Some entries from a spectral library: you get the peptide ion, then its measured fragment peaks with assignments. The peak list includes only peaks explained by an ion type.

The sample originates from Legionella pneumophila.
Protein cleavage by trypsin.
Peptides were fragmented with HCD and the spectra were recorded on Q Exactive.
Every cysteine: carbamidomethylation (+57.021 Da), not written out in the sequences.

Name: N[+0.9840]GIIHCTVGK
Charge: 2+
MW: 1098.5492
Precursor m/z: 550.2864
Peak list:
110.072:27.8 immonium H
129.103:59.9 y1-H2O
130.087:23.4 y1-NH3
145.061:7.0 a2
147.113:28.5 y1
186.124:15.7 y2-H2O
187.108:9.9 y2-NH3
204.135:66.4 y2
251.151:8.3 int IH
258.145:38.5 a3
286.140:58.9 b3
298.098:10.1 int HC
303.203:10.7 y3
351.174:16.9 y6(2+)
399.224:6.7 b4
404.251:19.1 y4
407.716:24.7 y7(2+)
492.769:17.9 y9(2+)
508.289:6.9 a5
536.284:17.3 b5
564.282:47.0 y5
701.342:100.0 y6
779.353:7.7 b7-H2O
797.362:8.5 b7
814.426:52.3 y7
878.421:7.0 b8-H2O
896.429:7.1 b8
Match probability: 90%